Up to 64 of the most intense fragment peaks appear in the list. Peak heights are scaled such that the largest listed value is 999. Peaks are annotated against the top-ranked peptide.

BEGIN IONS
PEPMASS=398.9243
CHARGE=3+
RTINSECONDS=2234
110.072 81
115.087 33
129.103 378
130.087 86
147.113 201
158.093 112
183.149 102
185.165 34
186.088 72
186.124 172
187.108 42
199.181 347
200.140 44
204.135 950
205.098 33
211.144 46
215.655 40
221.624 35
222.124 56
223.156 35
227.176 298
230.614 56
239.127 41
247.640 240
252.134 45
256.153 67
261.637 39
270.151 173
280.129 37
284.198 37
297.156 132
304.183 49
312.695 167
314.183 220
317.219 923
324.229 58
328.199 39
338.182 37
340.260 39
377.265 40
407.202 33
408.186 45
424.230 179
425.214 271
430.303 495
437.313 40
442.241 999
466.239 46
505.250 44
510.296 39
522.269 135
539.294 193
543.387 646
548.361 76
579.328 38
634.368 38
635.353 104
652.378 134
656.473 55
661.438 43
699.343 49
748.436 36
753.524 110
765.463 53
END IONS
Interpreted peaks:
y1-H2O+ 129.103
y1-NH3+ 130.087
y1+ 147.113
a2+ 158.093
int PL-CO 183.149
b2+ 186.088
y2-H2O+ 186.124
y2-NH3+ 187.108
int LL-CO 199.181
int AK 200.140
y2+ 204.135
int PL 211.144
y4++ 215.655
b4++ 221.624
int LL 227.176
b5-NH3++ 261.637
b5++ 270.151
int IIG 284.198
b3-NH3+ 297.156
b3+ 314.183
y3+ 317.219
int PLL 324.229
int AKQ 328.199
int LLI 340.260
y7++ 377.265
b4-H2O+ 424.230
b4-NH3+ 425.214
y4+ 430.303
int PLLI 437.313
b4+ 442.241
b5-NH3+ 522.269
b5+ 539.294
y5+ 543.387
b6-H2O+ 634.368
b6-NH3+ 635.353
b6+ 652.378
y6+ 656.473
b7-NH3+ 748.436
y7+ 753.524
b7+ 765.463
Best hit: NAKQPLLIIGK
Certainty: 0.99
PTMs: none
Chemical formula: C55H99N15O14
Precursor error: +1.2 ppm
Share of listed intensity explained: 85%
Backbone bonds with an ion: 9 of 10
From protein: 2-hydroxyacyl-CoA lyase 1 (HACL1, Q9UJ83)
Observed mass: 1193.751 Da
Order not shown by the fragments: N1-A2

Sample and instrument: The sample material stems from Homo sapiens. The protease used was trypsin. Fragment ions were generated by HCD.